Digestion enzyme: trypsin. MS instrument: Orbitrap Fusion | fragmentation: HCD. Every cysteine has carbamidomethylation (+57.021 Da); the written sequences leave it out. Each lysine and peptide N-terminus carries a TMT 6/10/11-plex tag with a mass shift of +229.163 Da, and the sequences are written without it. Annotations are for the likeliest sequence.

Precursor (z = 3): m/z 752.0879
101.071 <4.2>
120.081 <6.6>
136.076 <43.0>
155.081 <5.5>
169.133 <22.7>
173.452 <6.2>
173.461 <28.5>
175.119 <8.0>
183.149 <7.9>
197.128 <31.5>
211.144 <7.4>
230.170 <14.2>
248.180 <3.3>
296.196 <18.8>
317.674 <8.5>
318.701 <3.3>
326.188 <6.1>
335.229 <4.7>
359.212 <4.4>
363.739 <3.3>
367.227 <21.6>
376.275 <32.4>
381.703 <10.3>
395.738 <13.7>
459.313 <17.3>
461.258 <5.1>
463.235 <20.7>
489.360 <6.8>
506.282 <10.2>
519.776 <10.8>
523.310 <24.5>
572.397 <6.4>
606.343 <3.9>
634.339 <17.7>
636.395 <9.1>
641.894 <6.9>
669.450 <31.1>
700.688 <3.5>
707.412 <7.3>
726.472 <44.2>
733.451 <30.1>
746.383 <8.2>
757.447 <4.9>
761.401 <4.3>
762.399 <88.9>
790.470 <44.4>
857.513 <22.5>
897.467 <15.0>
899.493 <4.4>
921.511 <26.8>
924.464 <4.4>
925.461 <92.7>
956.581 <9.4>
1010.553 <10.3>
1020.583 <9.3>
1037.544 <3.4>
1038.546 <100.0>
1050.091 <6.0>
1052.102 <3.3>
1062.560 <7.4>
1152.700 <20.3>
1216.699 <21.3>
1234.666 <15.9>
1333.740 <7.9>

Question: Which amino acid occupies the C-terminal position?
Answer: K, lysine.

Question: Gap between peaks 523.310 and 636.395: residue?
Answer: The spacing comes out at 113.085. That corresponds to leucine or isoleucine (L/I), residue mass 113.084.

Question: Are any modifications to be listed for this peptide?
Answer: Yes. Modification entry: oxidation on M14.

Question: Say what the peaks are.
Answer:
- 376.275: y1 +K
- 523.310: y2 +M(ox)
- 636.395: y3 +L
- 318.701: y3^2+
- 733.451: y4 +P
- 367.227: y4^2+
- 790.470: y5 +G
- 395.738: y5^2+
- 921.511: y6 +M
- 461.258: y6^2+
- 1020.583: y7 +V
- 1216.699: y9 +PV
- 359.212: b1 +E
- 506.282: b2 +F
- 634.339: b3 +Q
- 762.399: b4 +Q
- 925.461: b5 +Y
- 1038.546: b6 +L
- 1234.666: b8 +PV
- 1333.740: b9 +V
- 459.313: y2-CH4SO
- 572.397: y3-CH4SO
- 669.450: y4-CH4SO
- 335.229: y4-CH4SO^2+
- 726.472: y5-CH4SO
- 363.739: y5-CH4SO^2+
- 857.513: y6-CH4SO
- 956.581: y7-CH4SO
- 1152.700: y9-CH4SO
- 606.343: a3
- 897.467: a5
- 1010.553: a6
- 155.081: internal GP
- 169.133: internal PV-CO
- 183.149: internal LP-CO
- 197.128: internal PV
- 211.144: internal LP
- 296.196: internal PVV
- 101.071: Q immonium
- 120.081: F immonium
- 136.076: Y immonium
- 230.170: whole tag

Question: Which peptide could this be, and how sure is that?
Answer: EFQQYLPVVMGPLM(ox)K
ID confidence: 0.99

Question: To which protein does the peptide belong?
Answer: Importin-5 (IPO5, O00410), residues 618 to 632.